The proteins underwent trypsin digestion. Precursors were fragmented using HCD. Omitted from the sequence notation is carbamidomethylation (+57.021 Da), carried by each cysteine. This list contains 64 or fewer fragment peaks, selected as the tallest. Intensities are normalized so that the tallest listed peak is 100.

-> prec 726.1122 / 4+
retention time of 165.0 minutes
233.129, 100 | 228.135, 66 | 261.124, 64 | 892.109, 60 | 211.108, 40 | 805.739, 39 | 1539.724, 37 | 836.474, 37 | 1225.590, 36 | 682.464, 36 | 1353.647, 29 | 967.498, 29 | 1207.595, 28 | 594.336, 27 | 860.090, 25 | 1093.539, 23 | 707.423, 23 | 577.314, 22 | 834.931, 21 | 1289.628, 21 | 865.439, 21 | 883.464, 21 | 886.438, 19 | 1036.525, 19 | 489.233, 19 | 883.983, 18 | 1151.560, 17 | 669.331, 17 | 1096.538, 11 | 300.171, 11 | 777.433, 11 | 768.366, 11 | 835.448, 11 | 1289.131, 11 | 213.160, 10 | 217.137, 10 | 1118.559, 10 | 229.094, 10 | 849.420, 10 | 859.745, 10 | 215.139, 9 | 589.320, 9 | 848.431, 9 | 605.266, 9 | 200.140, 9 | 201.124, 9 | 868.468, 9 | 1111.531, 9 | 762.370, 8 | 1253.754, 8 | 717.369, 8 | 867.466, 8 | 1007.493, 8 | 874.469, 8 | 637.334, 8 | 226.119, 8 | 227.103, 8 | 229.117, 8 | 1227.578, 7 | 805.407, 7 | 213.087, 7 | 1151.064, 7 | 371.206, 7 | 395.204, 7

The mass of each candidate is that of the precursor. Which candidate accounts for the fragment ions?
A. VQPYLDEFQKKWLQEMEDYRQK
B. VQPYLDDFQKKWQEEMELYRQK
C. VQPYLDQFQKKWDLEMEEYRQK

B

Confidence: secure
Fragment matches: 200.140 a2 | 201.124 internal LD-CO | 211.108 b2-NH3 | 226.119 internal QP | 228.135 b2 | 229.117 internal LD | 233.129 internal PY-CO | 261.124 internal PY | 489.233 internal PYLD | 577.314 y4-NH3 | 594.336 y4 | 669.331 y20^4 | 707.423 y5 | 805.407 y18^3 | 836.474 y6 | 859.745 y19^3 | 892.109 y20^3 | 967.498 y7 | 1093.539 y16^2 | 1096.538 y8 | 1151.064 y17^2 | 1151.560 y17^2 13C | 1207.595 y18^2 | 1225.590 y9 | 1227.578 b19-NH3^2 | 1289.131 y19^2 | 1289.628 y19^2 13C | 1353.647 y10 | 1539.724 y11